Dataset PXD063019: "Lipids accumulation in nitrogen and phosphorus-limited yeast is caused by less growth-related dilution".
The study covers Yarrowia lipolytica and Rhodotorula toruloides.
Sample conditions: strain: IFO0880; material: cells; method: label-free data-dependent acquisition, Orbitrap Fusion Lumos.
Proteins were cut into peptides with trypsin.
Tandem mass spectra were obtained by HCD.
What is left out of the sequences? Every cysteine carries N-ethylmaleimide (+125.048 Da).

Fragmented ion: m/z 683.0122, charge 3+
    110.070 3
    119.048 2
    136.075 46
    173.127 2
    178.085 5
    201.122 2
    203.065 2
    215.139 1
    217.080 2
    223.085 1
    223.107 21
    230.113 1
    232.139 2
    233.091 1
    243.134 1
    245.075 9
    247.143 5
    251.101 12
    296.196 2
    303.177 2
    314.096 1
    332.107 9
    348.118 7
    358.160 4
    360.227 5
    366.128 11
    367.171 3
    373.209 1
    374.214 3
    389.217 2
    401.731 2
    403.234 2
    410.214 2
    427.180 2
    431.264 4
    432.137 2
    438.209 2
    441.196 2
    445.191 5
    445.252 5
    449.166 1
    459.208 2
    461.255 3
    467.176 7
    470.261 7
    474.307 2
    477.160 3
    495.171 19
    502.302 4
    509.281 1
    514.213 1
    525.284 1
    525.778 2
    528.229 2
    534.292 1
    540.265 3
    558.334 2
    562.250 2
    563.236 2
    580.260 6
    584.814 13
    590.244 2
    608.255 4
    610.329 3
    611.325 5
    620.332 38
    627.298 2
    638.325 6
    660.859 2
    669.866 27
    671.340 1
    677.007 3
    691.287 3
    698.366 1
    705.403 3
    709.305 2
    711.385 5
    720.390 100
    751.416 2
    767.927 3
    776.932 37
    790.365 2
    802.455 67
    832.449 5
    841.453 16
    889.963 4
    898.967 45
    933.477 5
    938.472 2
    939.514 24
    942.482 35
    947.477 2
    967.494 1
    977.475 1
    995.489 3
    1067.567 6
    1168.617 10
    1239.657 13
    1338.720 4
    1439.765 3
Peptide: YSDEITVATQHPFLAAAGR - 0.99
Mass error: -1.1 ppm
Cleavages seen: 17 of 18
Order not shown by the fragments: G18-R19
Fragment ions:
110.070  immonium H
136.075  immonium Y
173.127  internal-TV-CO
201.122  internal-TV
203.065  internal-SD
215.139  internal-IT
217.080  internal-DE-CO
223.107  a2
230.113  internal-TQ
232.139  y2
233.091  b2-H2O
243.134  internal-EI
245.075  internal-DE
251.101  b2
303.177  y3
314.096  internal-SDE-H2O
332.107  internal-SDE
348.118  b3-H2O
358.160  internal-DEI
366.128  b3
367.171  internal-TQH
373.209  internal-TVAT
374.214  y4
401.731  y8(2+)
403.234  internal-FLAA
438.209  internal-ATQH
445.191  internal-SDEI
445.252  y5
459.208  internal-DEIT
467.176  a4
470.261  y9(2+)
477.160  b4-H2O
495.171  b4
525.778  y10-NH3(2+)
534.292  y10(2+)
558.334  y6
580.260  a5
584.814  y11(2+)
590.244  b5-H2O
608.255  b5
611.325  y12-H2O(2+)
620.332  y12(2+)
660.859  y13-H2O(2+)
669.866  y13(2+)
677.007  precursor-H2O(3+)
691.287  b6-H2O
705.403  y7
709.305  b6
711.385  y14-H2O(2+)
720.390  y14(2+)
767.927  y15-H2O(2+)
776.932  y15(2+)
790.365  b7-H2O
802.455  y8
832.449  y16-H2O(2+)
841.453  y16(2+)
889.963  y17-H2O(2+)
898.967  y17(2+)
933.477  y18-H2O(2+)
939.514  y9
942.482  y18(2+)
1067.567  y10
1168.617  y11
1239.657  y12
1338.720  y13
1439.765  y14